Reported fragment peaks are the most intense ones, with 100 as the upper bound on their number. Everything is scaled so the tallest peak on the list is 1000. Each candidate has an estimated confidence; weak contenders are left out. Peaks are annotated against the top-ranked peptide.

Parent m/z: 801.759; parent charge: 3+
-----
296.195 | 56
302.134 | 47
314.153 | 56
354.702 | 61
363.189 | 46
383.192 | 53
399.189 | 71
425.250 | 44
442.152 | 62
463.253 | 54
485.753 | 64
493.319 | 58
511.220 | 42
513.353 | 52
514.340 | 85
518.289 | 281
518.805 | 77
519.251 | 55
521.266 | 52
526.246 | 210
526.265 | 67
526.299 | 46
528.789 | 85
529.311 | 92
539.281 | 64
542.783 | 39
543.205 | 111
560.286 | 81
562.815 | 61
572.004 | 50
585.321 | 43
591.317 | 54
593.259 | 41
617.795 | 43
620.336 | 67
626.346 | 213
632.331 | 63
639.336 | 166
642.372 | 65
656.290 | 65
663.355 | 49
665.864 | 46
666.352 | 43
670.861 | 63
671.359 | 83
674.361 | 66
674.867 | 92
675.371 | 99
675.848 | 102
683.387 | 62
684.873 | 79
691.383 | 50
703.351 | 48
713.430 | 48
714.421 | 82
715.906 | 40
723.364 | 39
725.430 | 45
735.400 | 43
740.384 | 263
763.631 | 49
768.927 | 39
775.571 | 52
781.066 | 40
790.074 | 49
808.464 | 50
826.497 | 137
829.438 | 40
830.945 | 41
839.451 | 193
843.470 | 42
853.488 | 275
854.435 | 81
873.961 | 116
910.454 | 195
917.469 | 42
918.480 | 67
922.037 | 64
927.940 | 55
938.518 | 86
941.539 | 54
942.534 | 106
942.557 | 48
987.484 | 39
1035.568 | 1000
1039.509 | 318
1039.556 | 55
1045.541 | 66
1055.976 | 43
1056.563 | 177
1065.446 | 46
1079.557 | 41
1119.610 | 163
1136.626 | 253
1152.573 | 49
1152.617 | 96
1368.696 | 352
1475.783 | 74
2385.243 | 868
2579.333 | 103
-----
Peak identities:
296.195,int PVV
302.134,int TEA
363.189,y3
518.289,y9++
526.246,y4
528.789,b10++
639.336,y5
642.372,b6
674.361,y12++
674.867,y12++ isotope
675.371,y12++ 2nd isotope
675.848,b13-H2O++
713.430,b7
723.364,y6-NH3
740.384,y6
826.497,b8
839.451,y7
873.961,b17-H2O++
938.518,y8
941.539,b9
987.484,y18-H2O++
1035.568,y9
1056.563,b10
1119.610,y10-NH3
1136.626,y10
1368.696,b13
Potential peptides:
  IKGLTEALDDPNTPVVTIYSEK (very strong, 99%)
Molecular formula: C107H175N25O37; Share of listed intensity explained: 42%; Backbone bonds with an ion: 13 of 21; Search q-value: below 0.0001; Source protein: Sulfide:quinone oxidoreductase, mitochondrial (hmt2, O94284)

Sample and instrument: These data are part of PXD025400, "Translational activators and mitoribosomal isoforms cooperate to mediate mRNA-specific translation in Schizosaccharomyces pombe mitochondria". The sample originates from Schizosaccharomyces pombe 927. The study identifies translational activators (Cbp7, Cbp8) and partners controlling Cytb and Cox1 synthesis in fission yeast mitochondria. cMyc-tagged Cbp7, Mrh5 and Ppr4 were immunoprecipitated from mitochondrial extracts, with an untagged wild type as control, and co-purifying proteins were identified by LC-MS/MS. Sample details: material: mitochondria; extract: anti-cMyc immunoprecipitate. Digestion enzyme: trypsin. The mass spectrometer used for acquisition was timsTOF Pro.